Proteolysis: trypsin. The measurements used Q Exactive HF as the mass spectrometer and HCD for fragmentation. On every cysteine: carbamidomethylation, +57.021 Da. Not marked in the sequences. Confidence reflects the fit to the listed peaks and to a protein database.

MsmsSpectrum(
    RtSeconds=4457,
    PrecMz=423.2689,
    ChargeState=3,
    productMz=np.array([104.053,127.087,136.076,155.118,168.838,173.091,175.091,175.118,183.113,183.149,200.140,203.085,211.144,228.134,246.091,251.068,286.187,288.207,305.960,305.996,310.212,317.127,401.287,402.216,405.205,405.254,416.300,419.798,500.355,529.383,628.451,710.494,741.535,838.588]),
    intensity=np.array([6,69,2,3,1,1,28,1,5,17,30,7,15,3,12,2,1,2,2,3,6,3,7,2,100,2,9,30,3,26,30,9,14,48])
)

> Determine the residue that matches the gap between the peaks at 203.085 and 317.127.
The spacing comes out at 114.042. That corresponds to asparagine (N), residue mass 114.043.

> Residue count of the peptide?
Peptide length = 11 residues.

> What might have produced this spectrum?
AMNLPLVIIRK, 0.99

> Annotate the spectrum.
| m/z | ion |
|---|---|
| 104.05 | Imm-M |
| 175.09 | a2+ |
| 183.15 | internal LP-CO |
| 200.14 | y3-NH3++ |
| 203.09 | b2+ |
| 211.14 | internal LP |
| 228.13 | internal NL |
| 246.09 | internal MN |
| 286.19 | y2-NH3+ |
| 310.21 | internal PLV |
| 317.13 | b3+ |
| 416.30 | y3+ |
| 419.80 | y7++ |
| 529.38 | y4+ |
| 628.45 | y5+ |
| 741.54 | y6+ |
| 838.59 | y7+ |

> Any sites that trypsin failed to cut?
1; cleavage was missed after R10.

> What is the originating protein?
Transcriptional regulator, Purine operon repressor (purR, Q181B6), residues 151 to 161.